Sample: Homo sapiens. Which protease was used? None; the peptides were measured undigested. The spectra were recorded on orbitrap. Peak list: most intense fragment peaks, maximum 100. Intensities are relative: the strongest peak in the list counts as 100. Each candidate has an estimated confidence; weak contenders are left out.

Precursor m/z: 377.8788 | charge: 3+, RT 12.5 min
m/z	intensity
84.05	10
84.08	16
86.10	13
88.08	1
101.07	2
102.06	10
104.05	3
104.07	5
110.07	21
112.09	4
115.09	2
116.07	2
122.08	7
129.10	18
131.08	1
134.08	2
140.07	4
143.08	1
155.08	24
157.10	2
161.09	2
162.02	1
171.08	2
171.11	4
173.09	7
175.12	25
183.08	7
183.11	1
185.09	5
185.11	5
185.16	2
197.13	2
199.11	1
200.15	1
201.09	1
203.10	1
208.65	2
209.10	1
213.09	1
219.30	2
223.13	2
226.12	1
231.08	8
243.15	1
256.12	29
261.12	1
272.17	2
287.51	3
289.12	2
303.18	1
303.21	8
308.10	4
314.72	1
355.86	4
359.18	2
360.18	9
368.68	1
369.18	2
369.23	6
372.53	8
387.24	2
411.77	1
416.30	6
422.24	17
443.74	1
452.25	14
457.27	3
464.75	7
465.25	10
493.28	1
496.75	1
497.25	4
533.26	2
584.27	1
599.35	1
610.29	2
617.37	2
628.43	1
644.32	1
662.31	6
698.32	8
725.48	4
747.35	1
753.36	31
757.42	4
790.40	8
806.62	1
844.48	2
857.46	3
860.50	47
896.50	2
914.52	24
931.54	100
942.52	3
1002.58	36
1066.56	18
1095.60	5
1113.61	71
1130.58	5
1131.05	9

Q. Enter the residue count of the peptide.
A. Residues: 10.

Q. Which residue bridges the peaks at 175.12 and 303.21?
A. The step is 128.09; lysine (K) has residue mass 128.09 and matches it.

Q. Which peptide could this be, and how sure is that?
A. EAASRSNLKR
Estimated confidence: 0.99
Lower-ranked matches: none close

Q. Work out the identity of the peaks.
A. 931.54 -> y8, 860.50 -> y7, 1002.58 -> y9, 175.12 -> y1, 914.52 -> y8-NH3, 422.24 -> y7-NH3++, 84.08 -> immonium K-NH3, 86.10 -> immonium L/I, 84.05 -> immonium E-H2O, 102.06 -> a1, 303.21 -> y2, 698.32 -> b7-H2O, 183.08 -> b2-H2O, 173.09 -> a2, 416.30 -> y3, 112.09 -> immonium R-NH3, 497.25 -> b5-H2O, 287.51 -> y7+++, 457.27 -> y8-H2O++, 115.09 -> internal-AA-CO, 208.65 -> y3++, 387.24 -> y6++, 493.28 -> y9-NH3++, 584.27 -> b6-H2O, 143.08 -> internal-AA, 201.09 -> b2